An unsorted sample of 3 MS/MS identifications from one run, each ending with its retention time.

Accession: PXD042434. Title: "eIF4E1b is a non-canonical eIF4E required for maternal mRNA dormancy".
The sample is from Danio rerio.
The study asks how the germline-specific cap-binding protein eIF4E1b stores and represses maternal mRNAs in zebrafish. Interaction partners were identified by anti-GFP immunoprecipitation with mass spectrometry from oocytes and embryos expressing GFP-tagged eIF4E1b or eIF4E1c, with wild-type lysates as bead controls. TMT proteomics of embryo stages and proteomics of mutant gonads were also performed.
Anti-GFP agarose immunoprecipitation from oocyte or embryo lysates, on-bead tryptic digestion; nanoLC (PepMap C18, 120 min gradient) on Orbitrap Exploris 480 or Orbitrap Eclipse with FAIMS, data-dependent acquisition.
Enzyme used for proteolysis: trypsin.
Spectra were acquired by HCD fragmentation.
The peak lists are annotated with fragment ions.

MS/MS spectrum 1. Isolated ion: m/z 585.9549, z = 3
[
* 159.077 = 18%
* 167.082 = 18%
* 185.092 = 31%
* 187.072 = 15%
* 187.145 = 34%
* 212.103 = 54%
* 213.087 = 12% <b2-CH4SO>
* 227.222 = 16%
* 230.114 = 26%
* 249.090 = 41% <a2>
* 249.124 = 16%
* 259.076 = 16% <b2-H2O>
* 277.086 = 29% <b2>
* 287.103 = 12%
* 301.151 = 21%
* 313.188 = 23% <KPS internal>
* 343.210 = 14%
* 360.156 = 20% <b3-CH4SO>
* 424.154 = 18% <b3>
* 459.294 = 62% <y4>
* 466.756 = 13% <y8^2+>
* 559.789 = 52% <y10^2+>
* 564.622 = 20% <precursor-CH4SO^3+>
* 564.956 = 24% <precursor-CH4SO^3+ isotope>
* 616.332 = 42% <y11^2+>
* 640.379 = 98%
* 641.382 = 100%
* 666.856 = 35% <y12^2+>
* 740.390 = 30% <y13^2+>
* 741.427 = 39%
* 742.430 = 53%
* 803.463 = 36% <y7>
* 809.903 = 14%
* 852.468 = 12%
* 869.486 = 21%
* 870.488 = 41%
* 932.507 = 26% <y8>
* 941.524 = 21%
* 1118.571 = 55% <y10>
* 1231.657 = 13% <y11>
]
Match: M[+15.9949]EFTLGEESEKPSKK
Confidence: 0.99
Probable second peptide in the scan: ASAAQTPLSPAR (2+), giving b2 159.077, b3 230.114, b4 301.151, y3 343.210, y6 640.379, y7 741.427, y8 869.486
RT (min): 30.3

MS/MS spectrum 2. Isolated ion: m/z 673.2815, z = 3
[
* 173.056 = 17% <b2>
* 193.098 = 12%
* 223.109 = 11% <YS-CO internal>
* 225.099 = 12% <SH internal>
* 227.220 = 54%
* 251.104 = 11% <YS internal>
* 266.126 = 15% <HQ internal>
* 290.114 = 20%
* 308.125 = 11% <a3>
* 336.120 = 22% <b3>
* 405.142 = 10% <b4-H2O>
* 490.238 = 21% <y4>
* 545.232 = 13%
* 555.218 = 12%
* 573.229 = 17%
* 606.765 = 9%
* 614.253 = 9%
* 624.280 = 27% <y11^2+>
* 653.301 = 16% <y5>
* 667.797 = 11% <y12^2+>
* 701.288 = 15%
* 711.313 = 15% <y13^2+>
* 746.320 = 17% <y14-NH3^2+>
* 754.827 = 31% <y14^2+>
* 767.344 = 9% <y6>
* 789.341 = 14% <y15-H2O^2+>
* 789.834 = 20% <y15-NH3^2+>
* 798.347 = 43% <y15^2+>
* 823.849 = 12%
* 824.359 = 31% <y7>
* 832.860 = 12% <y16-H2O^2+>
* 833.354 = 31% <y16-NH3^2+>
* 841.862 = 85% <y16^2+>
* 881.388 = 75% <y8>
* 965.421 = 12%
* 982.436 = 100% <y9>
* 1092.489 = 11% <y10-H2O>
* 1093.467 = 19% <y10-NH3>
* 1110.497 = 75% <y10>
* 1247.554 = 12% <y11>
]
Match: DGYSSSSSHQTGGNYNNSR
Confidence: 0.99
RT (min): 20.1

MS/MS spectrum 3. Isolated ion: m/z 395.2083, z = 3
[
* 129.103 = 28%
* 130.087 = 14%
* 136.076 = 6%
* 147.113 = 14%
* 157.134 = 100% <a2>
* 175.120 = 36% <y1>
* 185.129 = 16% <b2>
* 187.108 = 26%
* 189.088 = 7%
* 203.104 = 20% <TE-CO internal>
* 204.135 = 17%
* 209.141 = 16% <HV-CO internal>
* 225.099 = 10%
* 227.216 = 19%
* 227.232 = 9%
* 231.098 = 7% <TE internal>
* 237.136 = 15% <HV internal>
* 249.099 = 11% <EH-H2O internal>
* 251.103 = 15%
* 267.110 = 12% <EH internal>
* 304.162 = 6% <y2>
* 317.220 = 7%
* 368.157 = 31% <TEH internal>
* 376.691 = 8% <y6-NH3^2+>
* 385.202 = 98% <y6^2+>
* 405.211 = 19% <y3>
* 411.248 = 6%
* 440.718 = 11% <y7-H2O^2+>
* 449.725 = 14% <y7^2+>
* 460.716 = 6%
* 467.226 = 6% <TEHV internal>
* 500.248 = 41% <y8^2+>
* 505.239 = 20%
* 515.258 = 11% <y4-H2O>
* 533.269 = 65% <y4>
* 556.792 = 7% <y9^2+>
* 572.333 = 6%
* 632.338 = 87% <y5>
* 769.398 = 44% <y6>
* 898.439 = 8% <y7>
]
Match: ALTEHVQTER
Confidence: 0.99
RT (min): 19.4